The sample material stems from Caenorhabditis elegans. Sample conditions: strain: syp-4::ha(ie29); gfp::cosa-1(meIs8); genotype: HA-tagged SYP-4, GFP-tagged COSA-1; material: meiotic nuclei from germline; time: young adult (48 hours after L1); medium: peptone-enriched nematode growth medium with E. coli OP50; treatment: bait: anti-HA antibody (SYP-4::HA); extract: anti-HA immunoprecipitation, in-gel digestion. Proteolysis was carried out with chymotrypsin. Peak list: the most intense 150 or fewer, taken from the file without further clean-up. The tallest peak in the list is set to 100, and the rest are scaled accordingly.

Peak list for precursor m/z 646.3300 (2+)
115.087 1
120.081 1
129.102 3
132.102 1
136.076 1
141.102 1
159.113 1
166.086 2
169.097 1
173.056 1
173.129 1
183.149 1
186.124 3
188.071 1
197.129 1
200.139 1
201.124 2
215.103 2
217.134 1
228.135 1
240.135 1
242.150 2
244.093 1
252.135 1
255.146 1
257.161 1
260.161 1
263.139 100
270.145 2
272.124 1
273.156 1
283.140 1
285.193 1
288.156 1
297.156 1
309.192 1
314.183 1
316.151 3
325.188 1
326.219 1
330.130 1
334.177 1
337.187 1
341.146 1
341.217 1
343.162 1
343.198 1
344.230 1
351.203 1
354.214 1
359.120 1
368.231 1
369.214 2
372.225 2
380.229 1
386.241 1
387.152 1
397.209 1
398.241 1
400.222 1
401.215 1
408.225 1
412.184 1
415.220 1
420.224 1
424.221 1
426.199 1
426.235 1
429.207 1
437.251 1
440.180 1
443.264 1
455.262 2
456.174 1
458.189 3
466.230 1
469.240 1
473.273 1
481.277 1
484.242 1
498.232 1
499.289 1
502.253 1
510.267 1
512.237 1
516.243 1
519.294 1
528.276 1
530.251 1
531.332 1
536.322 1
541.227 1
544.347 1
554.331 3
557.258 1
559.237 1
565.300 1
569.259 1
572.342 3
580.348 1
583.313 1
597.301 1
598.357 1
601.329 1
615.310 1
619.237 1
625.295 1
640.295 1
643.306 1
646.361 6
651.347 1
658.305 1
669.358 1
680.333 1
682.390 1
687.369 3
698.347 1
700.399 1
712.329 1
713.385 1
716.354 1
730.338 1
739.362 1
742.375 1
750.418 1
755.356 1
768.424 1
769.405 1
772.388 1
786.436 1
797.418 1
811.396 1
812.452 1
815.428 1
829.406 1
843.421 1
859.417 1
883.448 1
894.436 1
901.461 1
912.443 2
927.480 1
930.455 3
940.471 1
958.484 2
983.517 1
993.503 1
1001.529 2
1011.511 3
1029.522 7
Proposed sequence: GKSVTVDVDGAPF (prob. 0.99)
Calculated monoisotopic mass: 1290.6456 Da
Precursor mass error: -0.1 ppm
Share of listed intensity explained: 65%
Protein: Galectin (lec-12, Q5ZR27)
Location: 296-308
Organism: Caenorhabditis elegans
Interpreted peaks:
- 166.086: y1
- 263.139: y2
- 334.177: y3
- 186.124: b2
- 273.156: b3
- 372.225: b4
- 473.273: b5
- 572.342: b6
- 687.369: b7
- 786.436: b8
- 901.461: b9
- 958.484: b10
- 1029.522: b11
- 169.097: b2-NH3
- 255.146: b3-H2O
- 354.214: b4-H2O
- 455.262: b5-H2O
- 554.331: b6-H2O
- 669.358: b7-H2O
- 768.424: b8-H2O
- 769.405: b8-NH3
- 883.448: b9-H2O
- 940.471: b10-H2O
- 1011.511: b11-H2O
- 344.230: a4
- 544.347: a6
- 1001.529: a11
- 173.056: int(DG)
- 173.129: int(VT-CO)
- 201.124: int(VT)
- 215.103: int(VD)
- 244.093: int(DGA)
- 270.145: int(SVT-H2O)
- 272.124: int(VDG)
- 288.156: int(SVT)
- 316.151: int(TVD)
- 330.130: int(DVD)
- 341.146: int(DGAP)
- 343.162: int(VDGA)
- 387.152: int(DVDG)
- 415.220: int(VTVD)
- 120.081: Imm-F